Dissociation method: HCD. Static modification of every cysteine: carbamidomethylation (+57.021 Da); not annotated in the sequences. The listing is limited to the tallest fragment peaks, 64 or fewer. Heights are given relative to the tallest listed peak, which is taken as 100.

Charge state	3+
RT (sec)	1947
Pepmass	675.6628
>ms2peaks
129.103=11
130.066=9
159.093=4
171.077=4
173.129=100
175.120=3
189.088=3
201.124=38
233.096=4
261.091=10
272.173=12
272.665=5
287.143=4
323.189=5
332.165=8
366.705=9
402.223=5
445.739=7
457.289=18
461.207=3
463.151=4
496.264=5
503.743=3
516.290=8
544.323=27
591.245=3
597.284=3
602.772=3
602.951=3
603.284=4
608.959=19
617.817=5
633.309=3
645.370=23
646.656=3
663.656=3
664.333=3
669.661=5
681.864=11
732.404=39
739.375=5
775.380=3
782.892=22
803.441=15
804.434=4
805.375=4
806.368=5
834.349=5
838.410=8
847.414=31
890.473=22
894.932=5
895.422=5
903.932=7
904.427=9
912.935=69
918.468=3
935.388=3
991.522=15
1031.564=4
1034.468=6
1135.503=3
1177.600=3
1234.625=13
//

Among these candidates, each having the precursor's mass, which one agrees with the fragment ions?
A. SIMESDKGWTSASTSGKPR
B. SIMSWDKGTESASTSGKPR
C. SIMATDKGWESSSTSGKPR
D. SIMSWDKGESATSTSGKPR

Final answer: A, SIMESDKGWTSASTSGKPR.

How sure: almost certain, 99%
Interpreted peaks: y1 (175.120), y2 (272.173), y4 (457.289), y5 (544.323), y5²⁺ (272.665), y6 (645.370), y6²⁺ (323.189), y7 (732.404), y7²⁺ (366.705), y8 (803.441), y8²⁺ (402.223), y9 (890.473), y9²⁺ (445.739), y10 (991.522), y10²⁺ (496.264), y11 (1177.600), y12 (1234.625), y12²⁺ (617.817), y13²⁺ (681.864), y14²⁺ (739.375), y15²⁺ (782.892), y16²⁺ (847.414), y17²⁺ (912.935), y17³⁺ (608.959), y18³⁺ (646.656), b2 (201.124), b3 (332.165), b4 (461.207), b9 (1034.468), b10 (1135.503), y16-H2O²⁺ (838.410), y17-H2O²⁺ (903.932), y17-NH3²⁺ (904.427), b11-H2O²⁺ (602.772), a2 (173.129), precursor-H2O³⁺ (669.661), internal TS-H2O (171.077), internal TS (189.088), internal ME-CO (233.096), internal ME (261.091), internal MESD (463.151), imm. W (159.093)